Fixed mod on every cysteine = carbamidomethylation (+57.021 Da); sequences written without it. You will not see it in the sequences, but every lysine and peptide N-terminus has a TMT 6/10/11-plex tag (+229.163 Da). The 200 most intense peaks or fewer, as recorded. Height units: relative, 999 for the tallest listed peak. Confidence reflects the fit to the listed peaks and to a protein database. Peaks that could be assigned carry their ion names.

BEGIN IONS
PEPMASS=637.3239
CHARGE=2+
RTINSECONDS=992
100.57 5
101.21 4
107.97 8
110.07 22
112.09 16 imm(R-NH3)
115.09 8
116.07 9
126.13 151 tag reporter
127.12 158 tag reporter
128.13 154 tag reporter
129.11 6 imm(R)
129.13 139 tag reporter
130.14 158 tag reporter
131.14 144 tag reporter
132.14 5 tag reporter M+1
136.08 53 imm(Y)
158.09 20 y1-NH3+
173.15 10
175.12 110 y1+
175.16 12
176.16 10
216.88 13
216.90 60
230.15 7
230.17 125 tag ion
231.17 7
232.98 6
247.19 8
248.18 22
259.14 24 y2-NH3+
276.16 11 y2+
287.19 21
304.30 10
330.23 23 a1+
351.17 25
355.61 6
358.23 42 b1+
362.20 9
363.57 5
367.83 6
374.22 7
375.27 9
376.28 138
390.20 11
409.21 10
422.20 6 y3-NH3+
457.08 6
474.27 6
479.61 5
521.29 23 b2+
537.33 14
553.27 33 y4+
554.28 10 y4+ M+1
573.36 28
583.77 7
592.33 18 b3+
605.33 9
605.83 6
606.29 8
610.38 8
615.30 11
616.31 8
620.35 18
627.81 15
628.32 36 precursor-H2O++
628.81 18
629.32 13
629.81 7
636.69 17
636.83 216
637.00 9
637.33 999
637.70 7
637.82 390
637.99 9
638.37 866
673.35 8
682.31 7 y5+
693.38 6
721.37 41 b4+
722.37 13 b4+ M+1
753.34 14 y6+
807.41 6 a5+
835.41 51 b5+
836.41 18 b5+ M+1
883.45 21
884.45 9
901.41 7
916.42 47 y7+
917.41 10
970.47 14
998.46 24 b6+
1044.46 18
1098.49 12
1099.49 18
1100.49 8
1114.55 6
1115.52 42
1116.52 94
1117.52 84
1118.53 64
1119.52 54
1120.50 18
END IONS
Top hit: QYAENYTR - high, 99%
Molecular formula: C53[13C]4H85N14[15N]O18; Mass error: +2.4 ppm; Intensity explained: 32%; Backbone bonds with an ion: 7 of 7; Protein's organism: Rattus norvegicus; Precursor neutral mass: 1272.633 Da; Residues the ladder does not order: none

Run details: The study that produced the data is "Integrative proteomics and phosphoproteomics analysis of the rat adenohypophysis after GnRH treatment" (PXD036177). This one is from Rattus norvegicus. The sample: material: adenohypophysis; multiplexed conditions: negative control and GnRH (gonadorelin) treated. Cleaved with trypsin. Instrument: Q Exactive HF; fragmentation: HCD.